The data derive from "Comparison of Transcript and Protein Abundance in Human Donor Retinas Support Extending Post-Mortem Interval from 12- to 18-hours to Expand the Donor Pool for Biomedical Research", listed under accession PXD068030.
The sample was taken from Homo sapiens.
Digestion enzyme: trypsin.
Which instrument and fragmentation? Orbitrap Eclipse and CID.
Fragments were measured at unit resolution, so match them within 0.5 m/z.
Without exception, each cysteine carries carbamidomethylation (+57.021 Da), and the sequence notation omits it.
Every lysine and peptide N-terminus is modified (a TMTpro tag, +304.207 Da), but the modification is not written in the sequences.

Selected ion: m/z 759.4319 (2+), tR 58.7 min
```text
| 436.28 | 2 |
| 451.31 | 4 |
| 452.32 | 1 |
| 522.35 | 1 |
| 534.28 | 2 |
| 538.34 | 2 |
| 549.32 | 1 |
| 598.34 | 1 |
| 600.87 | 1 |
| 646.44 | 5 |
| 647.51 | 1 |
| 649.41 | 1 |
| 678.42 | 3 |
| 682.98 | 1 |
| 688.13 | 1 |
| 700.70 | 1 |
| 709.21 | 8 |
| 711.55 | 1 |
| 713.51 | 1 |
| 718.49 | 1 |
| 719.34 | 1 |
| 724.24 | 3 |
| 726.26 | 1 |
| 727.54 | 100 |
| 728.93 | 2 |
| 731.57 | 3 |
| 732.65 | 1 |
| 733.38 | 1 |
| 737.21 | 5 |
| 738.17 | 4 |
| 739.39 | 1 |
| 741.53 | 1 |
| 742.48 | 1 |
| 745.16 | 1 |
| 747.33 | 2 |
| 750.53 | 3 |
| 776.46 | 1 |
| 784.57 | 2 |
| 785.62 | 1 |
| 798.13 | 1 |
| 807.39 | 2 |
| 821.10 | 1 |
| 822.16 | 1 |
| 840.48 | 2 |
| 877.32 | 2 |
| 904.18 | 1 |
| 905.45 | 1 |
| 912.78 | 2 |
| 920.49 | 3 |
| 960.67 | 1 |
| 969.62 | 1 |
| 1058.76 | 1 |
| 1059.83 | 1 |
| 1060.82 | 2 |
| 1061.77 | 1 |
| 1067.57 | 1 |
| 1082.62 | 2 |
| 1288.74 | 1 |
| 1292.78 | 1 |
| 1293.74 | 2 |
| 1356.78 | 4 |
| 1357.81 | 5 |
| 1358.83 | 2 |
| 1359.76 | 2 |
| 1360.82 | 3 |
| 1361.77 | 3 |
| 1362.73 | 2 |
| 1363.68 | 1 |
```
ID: MLEEIM(+15.99)K
Assignment confidence: 90%
Modified residues: oxidation on M6; Error: +0.2 ppm; Taxon: Homo sapiens; Precursor neutral mass: 1516.849 Da
Marked peaks:
451.31: y1
750.53: precursor-H2O^2
920.49: b5
678.42: b3
807.39: b4
436.28: b1
452.32: y1+i